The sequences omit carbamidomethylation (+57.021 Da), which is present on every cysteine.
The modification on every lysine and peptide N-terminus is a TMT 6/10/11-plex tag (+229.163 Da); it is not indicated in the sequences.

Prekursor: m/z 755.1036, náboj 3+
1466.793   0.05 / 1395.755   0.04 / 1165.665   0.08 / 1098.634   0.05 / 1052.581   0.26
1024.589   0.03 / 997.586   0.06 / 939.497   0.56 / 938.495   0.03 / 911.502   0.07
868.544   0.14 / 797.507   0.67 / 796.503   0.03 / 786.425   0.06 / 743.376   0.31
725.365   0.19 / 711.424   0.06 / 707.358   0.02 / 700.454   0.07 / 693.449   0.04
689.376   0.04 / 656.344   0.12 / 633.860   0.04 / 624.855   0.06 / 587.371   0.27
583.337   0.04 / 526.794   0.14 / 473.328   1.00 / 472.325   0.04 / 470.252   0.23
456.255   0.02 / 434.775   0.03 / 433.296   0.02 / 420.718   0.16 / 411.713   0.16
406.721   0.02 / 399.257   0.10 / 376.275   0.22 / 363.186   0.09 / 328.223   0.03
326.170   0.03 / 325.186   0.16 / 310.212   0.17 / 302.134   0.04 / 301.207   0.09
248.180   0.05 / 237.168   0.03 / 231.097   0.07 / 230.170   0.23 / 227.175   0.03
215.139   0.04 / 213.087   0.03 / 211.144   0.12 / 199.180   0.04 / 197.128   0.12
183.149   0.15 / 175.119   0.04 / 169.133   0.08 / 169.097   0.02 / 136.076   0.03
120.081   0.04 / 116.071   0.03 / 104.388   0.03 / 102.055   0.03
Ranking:
1) APEESPVLLTEAPLNPK, 0.99
Calculated monoisotopic mass: 2262.2877 Da
Error: +0.6 ppm
Share of listed intensity explained: 79%
Backbone bonds with an ion: 13 of 16
Measured neutral mass: 2262.289 Da
Interpreted peaks:
102.055 immonium E
169.097 AP internal
169.133 PV-CO internal
183.149 PL-CO internal
197.128 PV internal
199.180 LL-CO internal
211.144 PL internal
213.087 TE-H2O internal
215.139 LT internal
227.175 LL internal
230.170 cleaved tag
231.097 TE internal
237.168 y2^2
301.207 b1
302.134 TEA internal
310.212 PVL internal
325.186 PLN internal
328.223 LLT internal
376.275 y1
399.257 y5^2
434.775 y6^2
473.328 y2
587.371 y3
656.344 b4
700.454 y4
725.365 b5-H2O
743.376 b5
797.507 y5
868.544 y6
911.502 a7
939.497 b7
997.586 y7
1024.589 a8
1052.581 b8
1098.634 y8
1165.665 b9
1395.755 b11
1466.793 b12

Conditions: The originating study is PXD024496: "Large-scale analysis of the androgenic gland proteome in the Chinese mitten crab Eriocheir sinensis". The sample comes from Eriocheir sinensis. Recorded for this sample: material: androgenic gland. Proteolytic enzyme: trypsin. MS instrument: Q Exactive HF | fragmentation: HCD.